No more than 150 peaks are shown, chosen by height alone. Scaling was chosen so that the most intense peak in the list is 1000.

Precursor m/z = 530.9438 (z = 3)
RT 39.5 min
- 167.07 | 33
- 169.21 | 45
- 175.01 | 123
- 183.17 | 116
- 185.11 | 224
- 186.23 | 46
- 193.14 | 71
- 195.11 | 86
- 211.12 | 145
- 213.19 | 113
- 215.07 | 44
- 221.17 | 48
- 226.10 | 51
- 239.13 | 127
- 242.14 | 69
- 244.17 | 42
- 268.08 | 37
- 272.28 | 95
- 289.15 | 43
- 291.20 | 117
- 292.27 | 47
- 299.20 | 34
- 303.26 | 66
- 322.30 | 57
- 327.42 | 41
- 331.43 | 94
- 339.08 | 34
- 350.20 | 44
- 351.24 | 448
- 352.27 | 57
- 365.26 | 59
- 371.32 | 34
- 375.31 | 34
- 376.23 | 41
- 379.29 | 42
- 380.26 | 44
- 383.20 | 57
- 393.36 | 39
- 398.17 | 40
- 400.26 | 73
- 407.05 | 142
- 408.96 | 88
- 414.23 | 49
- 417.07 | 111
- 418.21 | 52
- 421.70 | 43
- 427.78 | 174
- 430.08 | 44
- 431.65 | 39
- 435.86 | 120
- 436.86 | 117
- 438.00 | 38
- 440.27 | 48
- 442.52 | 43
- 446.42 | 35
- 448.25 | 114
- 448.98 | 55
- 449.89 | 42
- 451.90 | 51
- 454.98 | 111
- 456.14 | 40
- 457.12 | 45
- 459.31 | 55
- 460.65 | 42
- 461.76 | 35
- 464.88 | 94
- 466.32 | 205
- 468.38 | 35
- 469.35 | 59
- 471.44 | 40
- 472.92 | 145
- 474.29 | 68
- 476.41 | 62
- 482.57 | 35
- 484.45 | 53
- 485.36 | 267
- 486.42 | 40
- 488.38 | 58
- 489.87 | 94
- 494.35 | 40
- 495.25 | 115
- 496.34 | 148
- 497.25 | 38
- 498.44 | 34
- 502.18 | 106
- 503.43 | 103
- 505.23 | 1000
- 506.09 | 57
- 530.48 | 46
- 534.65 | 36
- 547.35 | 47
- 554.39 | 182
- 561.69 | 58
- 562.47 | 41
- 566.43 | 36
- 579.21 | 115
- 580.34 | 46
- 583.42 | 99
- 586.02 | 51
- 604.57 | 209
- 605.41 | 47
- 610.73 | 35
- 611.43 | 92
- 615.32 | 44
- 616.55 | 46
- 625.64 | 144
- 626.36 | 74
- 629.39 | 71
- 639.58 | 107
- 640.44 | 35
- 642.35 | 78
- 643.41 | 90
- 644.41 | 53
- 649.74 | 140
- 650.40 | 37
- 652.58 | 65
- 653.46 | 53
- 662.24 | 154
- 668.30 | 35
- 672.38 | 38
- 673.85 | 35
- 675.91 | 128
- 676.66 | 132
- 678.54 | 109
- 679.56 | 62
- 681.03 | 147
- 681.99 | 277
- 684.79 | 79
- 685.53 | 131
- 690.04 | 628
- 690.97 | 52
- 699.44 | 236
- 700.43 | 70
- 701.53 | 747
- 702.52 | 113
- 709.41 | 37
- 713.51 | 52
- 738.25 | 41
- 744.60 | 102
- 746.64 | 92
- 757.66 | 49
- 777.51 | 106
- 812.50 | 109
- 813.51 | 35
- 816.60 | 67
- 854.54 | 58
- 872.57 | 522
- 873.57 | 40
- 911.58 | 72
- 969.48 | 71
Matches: {"EVGPTYKDPVC[Propionamide]LAK": "moderate"}
Observed mass: 1589.810 Da
Peak assignments: y4+ = 505.23, y6+ = 701.53, b8-H2O+ = 872.57, y6++ = 351.24, y12++ = 681.99, y5+ = 604.57, b5-H2O+ = 466.32, y9++ = 554.39, b2-H2O+ = 211.12, y8++ = 472.92, y6+ 13C = 702.52, b12-H2O++ = 678.54, y3+ = 331.43, y7++ = 408.96, y7+ = 816.60, b4+ = 383.20, y4+ 13C = 506.09, y5+ 13C = 605.41, b8-H2O+ 13C = 873.57

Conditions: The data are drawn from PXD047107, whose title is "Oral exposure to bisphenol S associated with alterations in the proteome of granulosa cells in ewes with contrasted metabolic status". Species: Ovis aries. Experimental condition: strain: Ile-de-France; material: granulosa cells from preovulatory follicles; fraction: gel band 1. Enzymatic digestion was performed using trypsin. Source instrument: LTQ Orbitrap Velos. Fragments were measured at unit resolution, so match them within 0.5 m/z.